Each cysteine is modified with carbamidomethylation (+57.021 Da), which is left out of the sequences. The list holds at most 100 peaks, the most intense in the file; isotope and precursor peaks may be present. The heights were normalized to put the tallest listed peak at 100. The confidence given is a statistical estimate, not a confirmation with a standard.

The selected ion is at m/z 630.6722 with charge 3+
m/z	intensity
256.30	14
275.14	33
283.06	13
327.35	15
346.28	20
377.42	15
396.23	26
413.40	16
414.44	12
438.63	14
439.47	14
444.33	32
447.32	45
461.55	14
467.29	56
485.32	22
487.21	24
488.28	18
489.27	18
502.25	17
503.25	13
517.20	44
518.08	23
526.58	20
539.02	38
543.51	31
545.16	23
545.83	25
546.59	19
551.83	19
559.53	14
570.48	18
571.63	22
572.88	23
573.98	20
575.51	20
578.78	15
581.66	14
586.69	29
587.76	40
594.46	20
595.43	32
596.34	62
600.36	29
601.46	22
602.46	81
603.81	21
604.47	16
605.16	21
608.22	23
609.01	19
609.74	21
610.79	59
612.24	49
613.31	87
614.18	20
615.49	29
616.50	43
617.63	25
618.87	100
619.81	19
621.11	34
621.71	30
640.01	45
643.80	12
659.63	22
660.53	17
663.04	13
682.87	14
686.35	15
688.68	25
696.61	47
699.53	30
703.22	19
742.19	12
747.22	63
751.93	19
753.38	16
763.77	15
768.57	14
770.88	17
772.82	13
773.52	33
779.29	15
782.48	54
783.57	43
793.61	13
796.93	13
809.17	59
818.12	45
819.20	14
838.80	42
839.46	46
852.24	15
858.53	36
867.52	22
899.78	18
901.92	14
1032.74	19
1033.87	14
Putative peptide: [Carbamyl]-IVAATLSDPELFKEWK
Est. probability: 75%
Close rivals: none
Measured neutral mass: 1888.995 Da
Fragment assignments: y(8)^2+ (539.02), y(9)^2+ (596.34), y(10)^2+ (640.01), y(11)^2+ (696.61), y(12)^2+ (747.22), y(13)^2+ (782.48), y(14)^2+ (818.12), y(15)^2+ (867.52), b(2) (256.30), b(3) (327.35), b(6) (612.24), b(7) (699.53)

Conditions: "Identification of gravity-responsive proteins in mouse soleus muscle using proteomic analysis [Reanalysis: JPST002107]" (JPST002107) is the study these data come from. Species: Mus musculus. Peptides were produced with trypsin as the protease. MS2 spectra: CID, acquired on LTQ Orbitrap Elite. Fragment masses are of low resolution, good to about 0.5 m/z.